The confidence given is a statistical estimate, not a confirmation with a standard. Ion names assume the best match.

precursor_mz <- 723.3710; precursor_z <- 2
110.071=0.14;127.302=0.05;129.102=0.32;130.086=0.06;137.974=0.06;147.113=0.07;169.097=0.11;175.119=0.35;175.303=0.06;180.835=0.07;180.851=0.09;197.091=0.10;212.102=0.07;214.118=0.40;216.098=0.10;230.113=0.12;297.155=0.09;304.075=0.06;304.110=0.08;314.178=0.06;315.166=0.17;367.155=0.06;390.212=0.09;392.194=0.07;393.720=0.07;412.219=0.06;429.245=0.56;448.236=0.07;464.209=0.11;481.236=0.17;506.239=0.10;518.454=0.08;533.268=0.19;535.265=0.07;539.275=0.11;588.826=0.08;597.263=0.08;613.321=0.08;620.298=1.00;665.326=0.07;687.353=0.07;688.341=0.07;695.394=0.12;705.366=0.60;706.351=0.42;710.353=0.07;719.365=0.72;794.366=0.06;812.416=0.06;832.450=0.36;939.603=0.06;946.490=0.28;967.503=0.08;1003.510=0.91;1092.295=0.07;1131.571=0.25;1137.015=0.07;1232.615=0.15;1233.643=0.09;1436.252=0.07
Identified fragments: y5 (620.298), y9 (1003.510), y6 (719.365), b2 (214.118), y7 (832.450), y1 (175.119), y8 (946.490), y10 (1131.571), y4 (533.268), b3 (315.166), y11 (1232.615), int TQ (230.113), int NT (216.098), b2-NH3 (197.091), y3 (390.212), b3-H2O (297.155), b6-NH3 (597.263), int TQ-H2O (212.102), y12-NH3(2+) (665.326), b7-NH3 (710.353)
Plausible peptides:
#1 VNTQGNLVSE[Methyl]NTR	0.90
Chemical formula: C58H100N20O23
Error: +0.3 ppm
Share of listed intensity explained: 54%
Bond coverage: 10 of 12
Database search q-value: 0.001
Residues the ladder does not order: V1-N2, N11-T12

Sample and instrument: The sample derives from Maribacter sp. MAR_2009_72. Experimental condition: strain: MAR_2009_72 (DSM 29384); material: cells; medium: HaHa_100V with 0.3 g/L casamino acids; treatment: galactose; dose: 2 g/L; time: harvest at OD600 0.25. Cleaved with trypsin. Peptides were fragmented with HCD and the spectra were recorded on Q Exactive HF.